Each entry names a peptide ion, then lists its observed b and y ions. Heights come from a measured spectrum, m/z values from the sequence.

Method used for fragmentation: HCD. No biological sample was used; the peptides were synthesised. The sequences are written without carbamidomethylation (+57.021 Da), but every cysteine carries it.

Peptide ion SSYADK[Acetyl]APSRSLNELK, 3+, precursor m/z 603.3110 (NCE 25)
735.899, 100.0 y13 2+
817.431, 76.0 y14 2+
700.381, 57.0 y12 2+
642.867, 15.0 y11 2+
175.071, 11.0 b2
557.814, 11.0 y10 2+
522.296, 8.0 y9 2+
338.135, 6.0 b3
860.947, 5.0 y15 2+
260.197, 3.0 y2
409.172, 3.0 b4
147.113, 1.0 y1
1043.584, 1.0 y9

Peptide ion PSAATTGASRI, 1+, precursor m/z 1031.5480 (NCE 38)
256.129, 100.0 b3
327.166, 89.0 b4
900.453, 66.0 b10
185.092, 44.0 b2
428.214, 30.0 b5
503.294, 24.0 y5
288.203, 14.0 y2
604.341, 13.0 y6
657.320, 13.0 b8
375.235, 11.0 y3
586.283, 11.0 b7
446.272, 9.0 y4
529.262, 9.0 b6
847.463, 9.0 y9
705.389, 8.0 y7
744.352, 8.0 b9
776.426, 6.0 y8
934.495, 6.0 y10

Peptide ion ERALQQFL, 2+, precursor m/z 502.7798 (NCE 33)
726.389, 100.0 b6
598.331, 60.0 b5
470.272, 26.0 b4
279.170, 25.0 y2
132.102, 22.0 y1
873.458, 16.0 b7
299.669, 14.0 b5 2+
363.698, 7.0 b6 2+
286.151, 4.0 b2
357.188, 4.0 b3
437.233, 4.0 b7 2+
407.229, 1.0 y3

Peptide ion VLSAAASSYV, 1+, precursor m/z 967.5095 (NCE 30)
442.266, 100.0 b5
513.303, 100.0 b6
281.150, 43.2 y2
213.160, 38.9 b2
371.229, 26.3 b4
300.192, 24.2 b3
600.335, 17.9 b7
526.251, 14.7 y5
597.288, 11.6 y6
687.367, 11.6 b8

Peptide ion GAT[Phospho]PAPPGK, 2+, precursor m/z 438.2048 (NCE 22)
566.330, 100.0 y6
310.080, 67.0 b3
398.240, 50.0 y4
478.170, 15.0 b5
283.668, 10.0 y6 2+
301.187, 9.0 y3
374.175, 9.0 y7 2+
469.277, 8.0 y5
747.344, 6.0 y7
129.066, 5.0 b2
204.134, 4.0 y2
147.113, 2.0 y1
409.694, 2.0 y8 2+
407.133, 1.0 b4
575.223, 1.0 b6
729.297, 1.0 b8

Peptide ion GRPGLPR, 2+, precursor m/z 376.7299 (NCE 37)
539.330, 100.0 y5
442.277, 40.0 y4
270.169, 32.0 y5 2+
481.288, 29.0 b5
214.130, 27.0 b2
175.119, 23.0 y1
272.172, 18.0 y2
368.204, 11.0 b4
385.256, 6.0 y3
348.219, 2.0 y6 2+
578.341, 1.0 b6

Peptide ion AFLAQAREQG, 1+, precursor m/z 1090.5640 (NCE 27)
758.431, 100.0 b7
887.473, 91.0 b8
1015.532, 78.0 b9
332.197, 60.0 b3
489.242, 42.0 y4
403.234, 41.0 b4
531.293, 35.0 b5
602.330, 35.0 b6
560.279, 27.0 y5

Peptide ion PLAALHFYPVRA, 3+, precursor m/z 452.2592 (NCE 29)
752.409, 100.0 y6
572.817, 94.0 y10 2+
605.341, 88.0 y5
442.277, 85.0 y4
445.238, 73.0 y7 2+
629.359, 73.0 y11 2+
302.184, 48.0 b6 2+
889.468, 42.0 y7
537.298, 26.0 y9 2+
353.218, 24.0 b4
211.144, 21.0 b2
375.719, 17.0 b7 2+
466.302, 16.0 b5
603.361, 16.0 b6

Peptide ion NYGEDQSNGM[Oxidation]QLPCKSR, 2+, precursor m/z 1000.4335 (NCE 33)
647.329, 100.0 y5
760.413, 14.0 y6
861.880, 14.0 y15 2+
262.151, 13.0 y2
278.114, 13.0 b2
888.472, 11.0 y7
175.119, 9.0 y1
711.335, 9.0 y12 2+
1092.529, 8.0 y9
1293.604, 8.0 y11
768.848, 7.0 y13 2+
943.412, 7.0 y16 2+
335.135, 5.0 b3
390.246, 5.0 y3
579.205, 4.0 b5
1206.572, 3.0 y10
464.178, 2.0 b4
550.277, 2.0 y4
1421.662, 2.0 y12

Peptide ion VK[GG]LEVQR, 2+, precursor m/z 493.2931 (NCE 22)
644.373, 100.0 y5
443.759, 33.0 y6 2+
342.214, 29.0 b2
531.289, 22.0 y4
402.246, 10.0 y3
455.298, 9.0 b3
175.119, 7.0 y1
303.178, 7.0 y2
886.510, 6.0 y6
584.340, 5.0 b4
683.409, 4.0 b5
811.467, 3.0 b6